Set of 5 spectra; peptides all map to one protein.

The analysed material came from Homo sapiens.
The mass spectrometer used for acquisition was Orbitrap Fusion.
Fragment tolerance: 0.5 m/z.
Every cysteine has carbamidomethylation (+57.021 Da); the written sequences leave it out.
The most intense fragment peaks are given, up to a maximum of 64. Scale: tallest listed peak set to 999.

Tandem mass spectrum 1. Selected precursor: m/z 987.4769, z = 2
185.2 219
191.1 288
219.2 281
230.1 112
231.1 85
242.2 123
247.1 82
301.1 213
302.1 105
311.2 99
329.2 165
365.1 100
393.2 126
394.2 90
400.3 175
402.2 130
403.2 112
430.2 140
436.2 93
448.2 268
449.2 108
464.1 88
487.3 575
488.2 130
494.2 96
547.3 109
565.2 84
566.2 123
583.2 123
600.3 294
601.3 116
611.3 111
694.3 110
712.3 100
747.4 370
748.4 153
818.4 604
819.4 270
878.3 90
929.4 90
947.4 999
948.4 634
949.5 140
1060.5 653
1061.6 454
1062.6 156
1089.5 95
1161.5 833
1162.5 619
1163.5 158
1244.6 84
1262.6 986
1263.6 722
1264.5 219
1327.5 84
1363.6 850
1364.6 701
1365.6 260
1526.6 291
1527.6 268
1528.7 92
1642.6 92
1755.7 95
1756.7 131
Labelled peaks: [(185.2, "y1 +R(+10.01)"), (242.2, "y2 +G"), (329.2, "y3 +S"), (400.3, "y4 +A"), (487.3, "y5 +S"), (600.3, "y6 +I"), (747.4, "y7 +F"), (818.4, "y8 +A"), (947.4, "y9 +E"), (1060.5, "y10 +I"), (1161.5, "y11 +T"), (1262.6, "y12 +T"), (1363.6, "y13 +T"), (1526.6, "y14 +Y"), (1755.7, "y17 +GGD"), (878.3, "y17^2"), (219.2, "b2 +FA"), (448.2, "b5 +GGD"), (611.3, "b6 +Y"), (712.3, "b7 +T"), (311.2, "y3-18"), (929.4, "y9-18"), (1244.6, "y12-18"), (430.2, "b5-18"), (694.3, "b7-18"), (191.1, "a2"), (583.2, "a6 or y6-17"), (449.2, "b5 iso1"), (488.2, "y5 iso1"), (601.3, "y6 iso1"), (748.4, "y7 iso1"), (819.4, "y8 iso1"), (948.4, "y9 iso1"), (1061.6, "y10 iso1"), (1162.5, "y11 iso1"), (1263.6, "y12 iso1"), (1364.6, "y13 iso1"), (1527.6, "y14 iso1")]
Sequence: FAGGDYTTTIEAFISASGR(+10.01) [99%]

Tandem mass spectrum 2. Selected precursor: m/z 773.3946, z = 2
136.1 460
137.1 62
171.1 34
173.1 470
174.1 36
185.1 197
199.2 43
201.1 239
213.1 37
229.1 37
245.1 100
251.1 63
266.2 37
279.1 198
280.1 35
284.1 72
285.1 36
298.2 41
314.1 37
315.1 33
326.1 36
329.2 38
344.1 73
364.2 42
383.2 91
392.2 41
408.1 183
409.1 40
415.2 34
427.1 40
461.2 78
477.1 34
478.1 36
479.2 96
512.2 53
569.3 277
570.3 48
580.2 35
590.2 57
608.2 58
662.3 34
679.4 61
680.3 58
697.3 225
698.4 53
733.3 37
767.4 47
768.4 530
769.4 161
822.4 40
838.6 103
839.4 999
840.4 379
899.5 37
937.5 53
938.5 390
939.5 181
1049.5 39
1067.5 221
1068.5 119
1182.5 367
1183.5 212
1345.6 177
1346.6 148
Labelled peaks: [(185.1, "y1 +R(+10.01)"), (284.1, "y2 +V"), (383.2, "y3 +V"), (512.2, "y4 +E"), (569.3, "y5 +G"), (697.3, "y6 +Q"), (768.4, "y7 +A"), (839.4, "y8 +A"), (938.5, "y9 +V"), (1067.5, "y10 +E"), (1182.5, "y11 +D"), (1345.6, "y12 +Y"), (201.1, "b2 +SL"), (364.2, "b3 +Y"), (479.2, "b4 +D"), (608.2, "b5 +E"), (266.2, "y2-18"), (822.4, "y8-17"), (1049.5, "y10-18"), (461.2, "b4-18"), (590.2, "b5-18"), (173.1, "a2"), (580.2, "a5"), (136.1, "Y immonium"), (570.3, "y5 iso1"), (698.4, "y6 iso1"), (769.4, "y7 iso1"), (840.4, "y8 iso1"), (939.5, "y9 iso1"), (1068.5, "y10 iso1"), (1183.5, "y11 iso1"), (1346.6, "y12 iso1")]
Sequence: SLYDEVAAQGEVVR(+10.01) [99%]

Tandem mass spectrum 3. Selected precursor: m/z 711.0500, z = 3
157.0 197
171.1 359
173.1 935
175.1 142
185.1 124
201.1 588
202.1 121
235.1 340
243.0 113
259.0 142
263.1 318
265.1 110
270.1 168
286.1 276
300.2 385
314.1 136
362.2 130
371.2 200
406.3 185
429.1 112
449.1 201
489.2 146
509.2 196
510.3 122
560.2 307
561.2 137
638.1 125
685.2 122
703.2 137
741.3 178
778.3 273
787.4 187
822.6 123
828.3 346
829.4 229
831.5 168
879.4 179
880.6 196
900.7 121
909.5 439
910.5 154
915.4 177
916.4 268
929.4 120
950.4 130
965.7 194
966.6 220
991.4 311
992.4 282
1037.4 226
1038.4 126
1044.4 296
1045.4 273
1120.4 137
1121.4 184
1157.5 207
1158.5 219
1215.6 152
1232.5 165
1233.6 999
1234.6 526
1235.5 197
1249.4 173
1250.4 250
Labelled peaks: [(270.1, "y2 +DK(+8.01)"), (406.3, "y3 +K(+8.01)"), (778.3, "y7"), (879.4, "y8 +T"), (950.4, "y9 +A"), (1037.4, "y10 +S"), (1233.6, "y12 +PV"), (685.2, "y13^2 +K(+8.01)"), (831.5, "y15^2 +EY"), (909.5, "y17^2 +GV"), (201.1, "b2 +SL"), (314.1, "b3 +I"), (371.2, "b4 +G"), (300.2, "b6^2 +VE"), (741.3, "b15^2"), (703.2, "y6-18"), (173.1, "a2"), (286.1, "a3"), (1038.4, "y10 iso1"), (1234.6, "y12 iso1")]
Sequence: SLIGVEYK(+8.01)PVSATGAEDK(+8.01)DK(+8.01) [99%]

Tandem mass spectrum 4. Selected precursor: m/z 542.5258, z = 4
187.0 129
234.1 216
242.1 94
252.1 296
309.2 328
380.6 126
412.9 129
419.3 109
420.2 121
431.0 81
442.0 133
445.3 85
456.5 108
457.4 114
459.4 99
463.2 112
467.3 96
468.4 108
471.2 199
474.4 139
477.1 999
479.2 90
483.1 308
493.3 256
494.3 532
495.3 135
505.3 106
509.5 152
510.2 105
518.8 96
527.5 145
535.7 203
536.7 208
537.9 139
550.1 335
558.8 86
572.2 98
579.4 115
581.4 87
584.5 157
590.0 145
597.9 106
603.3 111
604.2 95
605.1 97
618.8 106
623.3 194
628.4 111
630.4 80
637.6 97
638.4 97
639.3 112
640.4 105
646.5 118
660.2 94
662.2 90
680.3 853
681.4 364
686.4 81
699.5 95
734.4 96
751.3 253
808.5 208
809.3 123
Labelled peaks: [(309.2, "y3 +GPK(+8.01)"), (494.3, "y5 +GQ"), (623.3, "y6 +E"), (680.3, "y7 +G"), (751.3, "y8 +A"), (808.5, "y9 +G"), (686.4, "b6"), (493.3, "b10^2"), (550.1, "b11^2 +L"), (420.2, "y4-17"), (234.1, "b2-18 or y2-18"), (252.1, "b2 or y2"), (495.3, "y5 iso1"), (681.4, "y7 iso1"), (809.3, "y9 iso1")]
Sequence: K(+8.01)DPSK(+8.01)NQGGGLSSSGAGEGQGPK(+8.01) [99%]

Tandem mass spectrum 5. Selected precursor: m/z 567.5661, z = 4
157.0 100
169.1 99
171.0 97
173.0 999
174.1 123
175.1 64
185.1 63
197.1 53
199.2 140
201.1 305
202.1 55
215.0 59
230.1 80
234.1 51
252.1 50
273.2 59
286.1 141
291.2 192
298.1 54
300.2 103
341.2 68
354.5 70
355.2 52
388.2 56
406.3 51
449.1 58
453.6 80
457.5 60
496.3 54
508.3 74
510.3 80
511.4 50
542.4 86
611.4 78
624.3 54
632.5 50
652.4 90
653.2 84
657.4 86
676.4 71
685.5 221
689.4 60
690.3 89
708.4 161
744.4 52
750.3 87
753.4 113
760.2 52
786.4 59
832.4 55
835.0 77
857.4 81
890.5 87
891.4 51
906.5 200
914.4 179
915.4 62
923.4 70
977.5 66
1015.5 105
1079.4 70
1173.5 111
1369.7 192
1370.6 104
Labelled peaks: [(291.2, "y2 +K(+8.01)K(+8.01)"), (406.3, "y3 +D"), (542.4, "y4 +K(+8.01)"), (657.4, "y5 +D"), (786.4, "y6 +E"), (857.4, "y7 +A"), (914.4, "y8 +G"), (1015.5, "y9 +T"), (508.3, "y9^2"), (1173.5, "y11 +SA"), (1369.7, "y13 +PV"), (685.5, "y13^2"), (753.4, "y14^2 +K(+8.01)"), (835.0, "y15^2 +Y"), (652.4, "y18^3 +GVE"), (201.1, "b2 +SL"), (300.2, "b6^2"), (273.2, "y2-18"), (388.2, "y3-18"), (676.4, "y13-18^2"), (890.5, "y16-18^2"), (173.0, "a2"), (286.1, "a3"), (915.4, "y8 iso1"), (1370.6, "y13 iso1")]
Sequence: SLIGVEYK(+8.01)PVSATGAEDK(+8.01)DK(+8.01)K(+8.01) [99%]

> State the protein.
Bifunctional glutamate/proline--tRNA ligase (EPRS1, P07814).